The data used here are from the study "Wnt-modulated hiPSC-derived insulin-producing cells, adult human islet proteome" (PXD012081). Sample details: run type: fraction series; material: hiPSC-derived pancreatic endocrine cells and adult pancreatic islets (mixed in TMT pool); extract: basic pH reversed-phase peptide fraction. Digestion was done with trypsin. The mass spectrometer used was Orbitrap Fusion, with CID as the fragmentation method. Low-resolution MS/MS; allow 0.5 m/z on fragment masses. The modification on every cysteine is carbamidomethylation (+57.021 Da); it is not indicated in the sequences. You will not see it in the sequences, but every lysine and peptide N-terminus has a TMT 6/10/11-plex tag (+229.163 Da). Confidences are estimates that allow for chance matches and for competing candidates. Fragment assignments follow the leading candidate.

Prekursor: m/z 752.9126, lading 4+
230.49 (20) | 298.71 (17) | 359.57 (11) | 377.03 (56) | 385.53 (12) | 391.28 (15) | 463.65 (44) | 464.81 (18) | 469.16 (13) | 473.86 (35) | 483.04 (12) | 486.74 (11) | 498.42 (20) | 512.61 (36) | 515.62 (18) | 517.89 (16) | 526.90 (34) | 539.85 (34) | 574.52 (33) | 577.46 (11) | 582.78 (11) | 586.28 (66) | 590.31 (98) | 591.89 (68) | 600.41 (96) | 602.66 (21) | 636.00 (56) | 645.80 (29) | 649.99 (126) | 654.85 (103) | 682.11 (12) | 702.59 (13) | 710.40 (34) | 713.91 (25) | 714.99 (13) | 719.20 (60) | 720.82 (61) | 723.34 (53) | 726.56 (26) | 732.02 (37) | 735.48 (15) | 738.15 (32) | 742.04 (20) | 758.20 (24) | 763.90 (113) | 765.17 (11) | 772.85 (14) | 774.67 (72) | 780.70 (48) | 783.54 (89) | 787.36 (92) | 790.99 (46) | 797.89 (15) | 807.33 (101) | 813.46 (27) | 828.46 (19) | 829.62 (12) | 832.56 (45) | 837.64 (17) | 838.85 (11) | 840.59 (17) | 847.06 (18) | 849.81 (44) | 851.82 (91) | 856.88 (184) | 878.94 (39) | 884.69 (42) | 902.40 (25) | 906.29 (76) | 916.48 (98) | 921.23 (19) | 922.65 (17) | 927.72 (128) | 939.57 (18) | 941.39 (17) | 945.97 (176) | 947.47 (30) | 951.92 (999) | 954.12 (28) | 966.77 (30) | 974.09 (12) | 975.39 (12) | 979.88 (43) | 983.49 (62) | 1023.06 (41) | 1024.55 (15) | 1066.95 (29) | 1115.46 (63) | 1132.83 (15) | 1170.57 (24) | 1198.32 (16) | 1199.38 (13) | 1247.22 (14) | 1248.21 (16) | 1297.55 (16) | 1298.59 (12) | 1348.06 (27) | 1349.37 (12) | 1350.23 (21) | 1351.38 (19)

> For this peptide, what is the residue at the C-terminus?
Lysine, K.

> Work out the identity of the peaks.
m/z 590.31: y6++
m/z 654.85: y7++
m/z 763.90: b16+++
m/z 787.36: b12++
m/z 851.82: b13++
m/z 856.88: y10++
m/z 906.29: y11++
m/z 947.47: b7-NH3+
m/z 966.77: b15++
m/z 1023.06: y13++

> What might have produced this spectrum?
{"ERPPAPSSFVFQEETKEQSK": 0.99}